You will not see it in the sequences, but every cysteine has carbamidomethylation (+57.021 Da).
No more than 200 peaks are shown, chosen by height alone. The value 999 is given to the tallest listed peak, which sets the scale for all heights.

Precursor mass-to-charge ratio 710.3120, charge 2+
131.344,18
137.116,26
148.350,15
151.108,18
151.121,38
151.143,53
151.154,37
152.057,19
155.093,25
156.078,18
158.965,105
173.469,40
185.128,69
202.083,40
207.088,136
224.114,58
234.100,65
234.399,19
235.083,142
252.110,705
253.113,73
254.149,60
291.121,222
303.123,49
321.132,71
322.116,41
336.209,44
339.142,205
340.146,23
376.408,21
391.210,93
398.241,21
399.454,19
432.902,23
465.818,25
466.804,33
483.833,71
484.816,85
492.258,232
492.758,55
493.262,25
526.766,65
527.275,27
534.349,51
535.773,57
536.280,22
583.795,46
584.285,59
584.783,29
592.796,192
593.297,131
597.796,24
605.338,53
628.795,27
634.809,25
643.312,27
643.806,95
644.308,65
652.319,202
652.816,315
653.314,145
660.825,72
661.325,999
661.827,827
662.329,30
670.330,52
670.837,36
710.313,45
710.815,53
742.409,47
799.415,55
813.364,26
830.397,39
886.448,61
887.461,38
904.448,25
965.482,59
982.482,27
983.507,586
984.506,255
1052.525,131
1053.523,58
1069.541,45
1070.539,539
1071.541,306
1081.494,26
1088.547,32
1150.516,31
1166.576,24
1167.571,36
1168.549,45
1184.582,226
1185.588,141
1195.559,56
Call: HNSPSGHLTHS[Phospho]R[Label:13C(6)15N(4)]
Confidence: very high, 98%
Alternative assignments: none close
Chemical formula: C48[13C]6H85N18[15N]4O21P
Theoretical neutral mass: 1418.6080 Da
Protein match: Testis-expressed protein 2 (TEX2, Q8IWB9)
Residues: 734-745
Protein's organism: Homo sapiens
Order not shown by the fragments: H1-N2, P4-L8, T9-S11
Labelled peaks: y(1) at 185.128, internal-NS at 202.083, a(2) at 224.114, b(2)-H2O at 234.100, b(2)-NH3 at 235.083, b(2) at 252.110, b(2) isotope at 253.113, y(2)-H3PO4 at 254.149, b(3)-H2O at 321.132, b(3)-NH3 at 322.116, b(3) at 339.142, b(3) isotope at 340.146, y(3)-H3PO4 at 391.210, y(4)-H3PO4 at 492.258, y(4)-H3PO4 isotope at 493.262, y(10)-H3PO4++ at 535.773, y(10)-H3PO4++ isotope at 536.280, y(11)-H3PO4++ at 592.796, y(11)-H3PO4++ isotope at 593.297, y(5)-H3PO4 at 605.338, p-H3PO4++ at 661.325, p-H3PO4++ isotope at 661.827, p-H3PO4++ 2nd isotope at 662.329, p++ at 710.313, p++ isotope at 710.815, y(6)-H3PO4 at 742.409, y(7)-H3PO4 at 799.415, b(8)-NH3 at 813.364, b(8) at 830.397, y(8)-H3PO4 at 886.448, y(8)-H3PO4 isotope at 887.461, y(9)-H3PO4 at 983.507, y(9)-H3PO4 isotope at 984.506, y(10)-H3PO4 at 1070.539, y(10)-H3PO4 isotope at 1071.541, y(9) at 1081.494, y(10)-H2O at 1150.516, y(11)-H3PO4 at 1184.582, y(11)-H3PO4 isotope at 1185.588

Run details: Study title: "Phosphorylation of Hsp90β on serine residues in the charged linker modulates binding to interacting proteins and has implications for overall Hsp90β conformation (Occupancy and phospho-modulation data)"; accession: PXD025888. Species: Homo sapiens. Instrument of acquisition: Orbitrap Fusion.